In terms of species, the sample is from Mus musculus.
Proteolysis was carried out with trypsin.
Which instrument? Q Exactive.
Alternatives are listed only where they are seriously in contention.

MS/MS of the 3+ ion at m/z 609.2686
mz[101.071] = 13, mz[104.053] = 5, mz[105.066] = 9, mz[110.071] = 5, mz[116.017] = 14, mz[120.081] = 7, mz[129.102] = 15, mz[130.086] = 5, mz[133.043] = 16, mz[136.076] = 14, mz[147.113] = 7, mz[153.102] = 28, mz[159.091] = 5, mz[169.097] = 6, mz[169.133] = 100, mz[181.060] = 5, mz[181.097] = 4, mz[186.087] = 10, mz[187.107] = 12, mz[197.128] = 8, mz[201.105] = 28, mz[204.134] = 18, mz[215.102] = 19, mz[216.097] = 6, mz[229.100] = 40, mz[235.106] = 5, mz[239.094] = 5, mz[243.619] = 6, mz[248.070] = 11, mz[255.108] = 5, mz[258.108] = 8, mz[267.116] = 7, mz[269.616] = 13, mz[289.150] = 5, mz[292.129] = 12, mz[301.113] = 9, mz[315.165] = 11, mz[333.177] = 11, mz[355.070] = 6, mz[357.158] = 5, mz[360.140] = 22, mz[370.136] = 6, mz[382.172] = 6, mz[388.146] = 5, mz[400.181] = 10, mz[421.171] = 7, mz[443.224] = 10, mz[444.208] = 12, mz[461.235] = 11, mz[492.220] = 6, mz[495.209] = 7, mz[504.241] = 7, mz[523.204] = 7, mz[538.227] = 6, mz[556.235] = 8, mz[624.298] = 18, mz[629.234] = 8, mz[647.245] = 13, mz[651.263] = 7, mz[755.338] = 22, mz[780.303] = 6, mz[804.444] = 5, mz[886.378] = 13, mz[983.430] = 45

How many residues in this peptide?
Number of residues: 16.

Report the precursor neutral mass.
1824.784 Da = 3 × (m/z − 1.00728).

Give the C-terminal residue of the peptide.
Lysine [K].

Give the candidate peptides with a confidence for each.
VDGQSC(+57.02)PVPMMYQEGK [0.99]

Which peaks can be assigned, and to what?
[(147.113, "y1"), (204.134, "y2"), (333.177, "y3"), (461.235, "y4"), (624.298, "y5"), (755.338, "y6"), (886.378, "y7"), (983.430, "y8"), (492.220, "y8^2+"), (215.102, "b2"), (400.181, "b4"), (647.245, "b6"), (129.102, "y1-H2O"), (130.086, "y1-NH3"), (315.165, "y3-H2O"), (443.224, "y4-H2O"), (444.208, "y4-NH3"), (382.172, "b4-H2O"), (629.234, "b6-H2O"), (187.107, "a2"), (301.113, "int. DGQ"), (357.158, "int. C(+57.02)PV"), (360.140, "int. PMM"), (388.146, "int. DGQS"), (421.171, "int. YQE"), (523.204, "int. PMMY"), (651.263, "int. PMMYQ"), (780.303, "int. PMMYQE"), (101.071, "imm. Q"), (104.053, "imm. M"), (133.043, "imm. C(cam)"), (136.076, "imm. Y")]